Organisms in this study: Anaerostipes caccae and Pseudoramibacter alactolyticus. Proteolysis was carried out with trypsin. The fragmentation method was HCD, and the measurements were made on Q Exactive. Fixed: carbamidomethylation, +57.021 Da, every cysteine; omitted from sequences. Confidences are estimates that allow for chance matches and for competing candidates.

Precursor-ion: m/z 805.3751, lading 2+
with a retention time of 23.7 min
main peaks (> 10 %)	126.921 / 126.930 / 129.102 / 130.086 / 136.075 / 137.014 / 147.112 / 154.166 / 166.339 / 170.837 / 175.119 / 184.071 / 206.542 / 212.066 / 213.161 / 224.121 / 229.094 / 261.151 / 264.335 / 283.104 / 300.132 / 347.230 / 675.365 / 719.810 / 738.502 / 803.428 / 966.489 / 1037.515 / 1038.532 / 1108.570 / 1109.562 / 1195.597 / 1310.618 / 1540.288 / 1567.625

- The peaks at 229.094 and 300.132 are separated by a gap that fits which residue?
  For a gap of 71.038, the match is alanine (A), with residue mass 71.037.

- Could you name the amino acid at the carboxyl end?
  Lysine, symbol K.

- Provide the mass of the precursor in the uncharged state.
  A neutral mass of 1608.736 Da follows from (m/z − 1.00728) × 2.

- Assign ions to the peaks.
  [(1037.515, "y9"), (229.094, "b2"), (1310.618, "y12"), (966.489, "y8"), (803.428, "y7"), (675.365, "y6"), (1195.597, "y11"), (212.066, "b2-NH3"), (300.132, "b3"), (283.104, "b3-NH3"), (1108.570, "y10"), (130.086, "y1-NH3"), (347.230, "y3"), (129.102, "y1-H2O"), (147.112, "y1"), (136.075, "Y immonium")]

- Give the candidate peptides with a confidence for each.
  NNADSAAYQAEQSLK
Estimated probability: 0.99

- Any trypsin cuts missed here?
  None were missed.

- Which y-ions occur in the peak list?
  y1, y3, y6, y7, y8, y9, y10, y11 and y12.

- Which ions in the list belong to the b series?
  b2 and b3.